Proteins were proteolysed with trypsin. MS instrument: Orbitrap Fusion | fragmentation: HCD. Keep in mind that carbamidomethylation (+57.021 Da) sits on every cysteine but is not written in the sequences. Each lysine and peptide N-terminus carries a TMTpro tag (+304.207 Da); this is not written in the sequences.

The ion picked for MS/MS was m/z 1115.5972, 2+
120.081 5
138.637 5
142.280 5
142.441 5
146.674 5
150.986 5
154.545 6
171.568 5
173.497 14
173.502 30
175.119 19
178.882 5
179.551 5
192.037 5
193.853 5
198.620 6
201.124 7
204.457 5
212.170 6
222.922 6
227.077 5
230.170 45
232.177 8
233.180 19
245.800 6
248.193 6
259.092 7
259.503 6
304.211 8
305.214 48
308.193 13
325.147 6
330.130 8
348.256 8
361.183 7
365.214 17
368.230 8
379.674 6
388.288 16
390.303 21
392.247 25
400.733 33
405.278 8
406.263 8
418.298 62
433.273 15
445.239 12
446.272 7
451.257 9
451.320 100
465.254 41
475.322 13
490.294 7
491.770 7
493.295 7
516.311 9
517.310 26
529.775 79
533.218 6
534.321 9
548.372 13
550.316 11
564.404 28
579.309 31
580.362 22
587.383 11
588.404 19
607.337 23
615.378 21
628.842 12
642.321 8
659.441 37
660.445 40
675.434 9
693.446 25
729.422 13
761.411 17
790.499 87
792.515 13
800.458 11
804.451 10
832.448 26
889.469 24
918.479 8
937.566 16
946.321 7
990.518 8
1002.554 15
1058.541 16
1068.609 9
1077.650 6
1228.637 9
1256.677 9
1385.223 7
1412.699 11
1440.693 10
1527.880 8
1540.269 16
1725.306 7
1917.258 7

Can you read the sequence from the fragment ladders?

The precursor ion at m/z 1115.5972 carries charge 2+, so its neutral mass is 2229.180 Da.

The y ladder begins at 19.018 (water plus a proton) and is read from the C-terminus:
y1 451.320: +432.302 = K(+304.21)
y2 580.362: +129.042 = E
y3 693.446: +113.084 = L/I
y4 790.499: +97.053 = P
y5 937.566: +147.067 = F
y6 1068.609: +131.043 = M
y7 1228.637: +160.028 = C(+57.02)
Step from the final y ion to the whole peptide (MH+): 1001.55 = residues left unassigned

The b ions, taken from the N-terminus, build up from a proton (1.007):
b1 392.247: +391.240 = S with the terminal +304.21
b2 493.295: +101.048 = T
b3 550.316: +57.021 = G
b4 607.337: +57.021 = G
b6 761.411: +154.074 = tentatively G + P, order unknown
b7 832.448: +71.037 = A
b8 889.469: +57.021 = G
b9 1002.554: +113.085 = L/I
b? 1440.693: +438.139 = residues left unassigned

That gives STGG[gap 154.074]AGLCMFPLEK; these steps do not settle the rest. Read L as L or I.

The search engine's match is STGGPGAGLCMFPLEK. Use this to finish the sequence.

- PG: calculated 154.074, observed 154.074
Peptide mass: 2229.178 Da (calculated).

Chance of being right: 0.99
Explained peaks:
ion	m/z
y(1)+	451.320
y(4)+	790.499
cleaved tag	305.214
b(7)+	832.448
b(1)+	392.247
y(3)+	693.446
b(8)+	889.469
b(4)+	607.337
y(2)+	580.362
b(6)+	761.411
y(5)+	937.566
b(9)+	1002.554
a(12)+	1412.699
b(3)+	550.316
a(7)+	804.451
b(12)+	1440.693
y(3)-H2O+	675.434
y(6)+	1068.609
y(7)+	1228.637
b(2)+	493.295
imm(F)	120.081